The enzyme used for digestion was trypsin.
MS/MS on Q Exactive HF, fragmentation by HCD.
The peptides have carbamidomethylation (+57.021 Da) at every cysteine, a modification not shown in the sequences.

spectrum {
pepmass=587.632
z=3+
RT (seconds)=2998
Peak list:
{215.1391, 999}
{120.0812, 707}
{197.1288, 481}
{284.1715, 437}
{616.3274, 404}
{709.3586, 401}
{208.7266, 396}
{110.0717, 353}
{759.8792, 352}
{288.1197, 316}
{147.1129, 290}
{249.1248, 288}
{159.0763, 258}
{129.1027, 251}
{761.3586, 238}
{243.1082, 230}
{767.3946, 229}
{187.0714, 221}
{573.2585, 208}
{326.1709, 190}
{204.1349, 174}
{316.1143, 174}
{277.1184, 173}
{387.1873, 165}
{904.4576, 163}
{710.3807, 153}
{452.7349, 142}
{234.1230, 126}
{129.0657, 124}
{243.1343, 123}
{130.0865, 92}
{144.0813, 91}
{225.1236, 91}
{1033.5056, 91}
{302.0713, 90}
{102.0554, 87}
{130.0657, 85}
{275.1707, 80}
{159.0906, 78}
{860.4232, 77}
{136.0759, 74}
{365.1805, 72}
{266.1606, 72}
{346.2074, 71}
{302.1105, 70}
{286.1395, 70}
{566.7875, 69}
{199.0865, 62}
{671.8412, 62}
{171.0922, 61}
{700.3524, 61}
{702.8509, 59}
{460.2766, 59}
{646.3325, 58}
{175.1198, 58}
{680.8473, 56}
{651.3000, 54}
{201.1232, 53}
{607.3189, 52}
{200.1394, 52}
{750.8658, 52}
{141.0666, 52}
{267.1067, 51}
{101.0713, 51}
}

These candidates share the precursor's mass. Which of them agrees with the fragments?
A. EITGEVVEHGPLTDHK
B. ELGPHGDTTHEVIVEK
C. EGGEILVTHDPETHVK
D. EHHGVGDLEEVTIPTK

The answer is A, EITGEVVEHGPLTDHK. The b and y ion matches total 13 for A, 3 for B, 3 for C and 2 for D.

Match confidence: confident
Matched peaks: 102.0554: a1, 110.0717: immonium H, 129.1027: y1-H2O, 130.0865: y1-NH3, 141.0666: TG-H2O internal, 147.1129: y1, 159.0763: TG internal, 187.0714: GE internal, 215.1391: a2, 225.1236: b2-H2O, 243.1343: b2, 266.1606: y2-H2O, 267.1067: EH internal, 284.1715: y2, 286.1395: GEV internal, 288.1197: TGE internal, 326.1709: b3-H2O, 387.1873: TGEV internal, 452.7349: y8(2+), 566.7875: y10(2+), 607.3189: y11-H2O(2+), 616.3274: y11(2+), 671.8412: y12-H2O(2+), 680.8473: y12(2+), 700.3524: y13-H2O(2+), 709.3586: y13(2+), 710.3807: y6, 750.8658: y14-H2O(2+), 759.8792: y14(2+), 767.3946: y7, 904.4576: y8, 1033.5056: y9